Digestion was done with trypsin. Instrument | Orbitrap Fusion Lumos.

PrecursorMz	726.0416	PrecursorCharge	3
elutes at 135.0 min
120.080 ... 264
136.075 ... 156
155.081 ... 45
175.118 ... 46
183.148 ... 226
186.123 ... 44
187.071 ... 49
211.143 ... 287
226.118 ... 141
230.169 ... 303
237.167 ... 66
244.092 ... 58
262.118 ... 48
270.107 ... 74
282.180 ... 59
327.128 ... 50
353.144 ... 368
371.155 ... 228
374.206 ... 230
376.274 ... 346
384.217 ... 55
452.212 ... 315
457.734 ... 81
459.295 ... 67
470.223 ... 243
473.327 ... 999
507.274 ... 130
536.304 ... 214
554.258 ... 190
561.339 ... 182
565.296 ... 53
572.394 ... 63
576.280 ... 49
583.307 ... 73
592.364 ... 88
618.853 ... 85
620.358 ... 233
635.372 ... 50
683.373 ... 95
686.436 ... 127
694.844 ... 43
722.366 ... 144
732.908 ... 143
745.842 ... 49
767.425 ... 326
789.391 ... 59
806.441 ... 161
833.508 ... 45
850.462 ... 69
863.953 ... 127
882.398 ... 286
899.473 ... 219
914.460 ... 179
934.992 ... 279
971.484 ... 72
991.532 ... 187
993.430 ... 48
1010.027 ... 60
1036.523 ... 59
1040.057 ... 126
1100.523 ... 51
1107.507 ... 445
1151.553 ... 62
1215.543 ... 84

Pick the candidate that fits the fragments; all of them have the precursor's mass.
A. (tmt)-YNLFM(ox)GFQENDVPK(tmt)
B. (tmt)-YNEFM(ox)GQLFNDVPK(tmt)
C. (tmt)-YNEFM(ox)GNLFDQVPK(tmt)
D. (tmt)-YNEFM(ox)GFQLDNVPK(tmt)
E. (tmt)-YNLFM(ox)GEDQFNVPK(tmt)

Answer: E
Totals of matched b and y ions: 9 for A, 5 for B, 5 for C, 6 for D and 13 for E.

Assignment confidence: 99%
Ion assignments:
376.274,y1+
473.327,y2+
237.167,y2++
572.394,y3+
686.436,y4+
833.508,y5+
507.274,b2+
620.358,b3+
767.425,b4+
914.460,b5+
971.484,b6+
1100.523,b7+
1215.543,b8+
850.462,b5-CH4SO+
1036.523,b7-CH4SO+
1151.553,b8-CH4SO+
592.364,a3+
120.080,imm F
136.075,imm Y
230.169,cleaved tag